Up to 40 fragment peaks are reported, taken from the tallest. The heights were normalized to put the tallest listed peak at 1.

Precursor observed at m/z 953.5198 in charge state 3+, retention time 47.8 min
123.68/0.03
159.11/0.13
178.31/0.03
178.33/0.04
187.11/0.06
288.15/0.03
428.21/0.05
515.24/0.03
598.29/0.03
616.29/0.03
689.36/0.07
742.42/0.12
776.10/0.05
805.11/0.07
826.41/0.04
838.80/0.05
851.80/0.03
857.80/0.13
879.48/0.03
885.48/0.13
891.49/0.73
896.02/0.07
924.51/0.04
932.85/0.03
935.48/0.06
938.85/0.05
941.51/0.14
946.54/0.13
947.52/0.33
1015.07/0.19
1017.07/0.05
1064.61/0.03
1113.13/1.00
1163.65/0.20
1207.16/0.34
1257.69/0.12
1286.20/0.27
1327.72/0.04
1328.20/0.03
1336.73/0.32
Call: SVTGTSTPVHTATTRPLVLLHPSTQTR (confidence 90%)
Elemental formula: C123H208N38O40
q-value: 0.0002
Neutral mass: 2857.538 Da
Residues the ladder does not order: A12-L20, P22-R27
Interpreted peaks: [(1113.13, "y20²⁺"), (891.49, "y25³⁺"), (1207.16, "y22²⁺"), (947.52, "precursor-H2O³⁺"), (1336.73, "y25²⁺"), (1286.20, "y24²⁺"), (1163.65, "y21²⁺"), (1015.07, "y18²⁺"), (946.54, "y17²⁺"), (857.80, "y24³⁺"), (159.11, "a2"), (1257.69, "y23²⁺"), (689.36, "y6"), (896.02, "y16²⁺"), (187.11, "b2"), (1017.07, "b20²⁺"), (428.21, "b5-H2O"), (1327.72, "y25-H2O²⁺"), (826.41, "y7"), (924.51, "y26³⁺"), (616.29, "b7-H2O"), (1064.61, "y19²⁺"), (515.24, "b6-H2O"), (288.15, "b3"), (1328.20, "y25-NH3²⁺")]

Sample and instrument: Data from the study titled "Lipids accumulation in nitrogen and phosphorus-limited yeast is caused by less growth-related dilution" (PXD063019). The study's record names Yarrowia lipolytica and Rhodotorula toruloides. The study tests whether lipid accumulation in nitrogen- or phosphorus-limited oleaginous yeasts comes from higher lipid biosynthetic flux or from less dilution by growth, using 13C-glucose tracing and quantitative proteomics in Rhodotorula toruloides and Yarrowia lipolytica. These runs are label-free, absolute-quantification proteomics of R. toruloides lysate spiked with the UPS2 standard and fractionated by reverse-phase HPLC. Conditions of this sample: strain: IFO0880; material: cells; method: label-free data-dependent acquisition, Orbitrap Fusion Lumos. Protease for the digest: trypsin. Acquired with HCD fragmentation.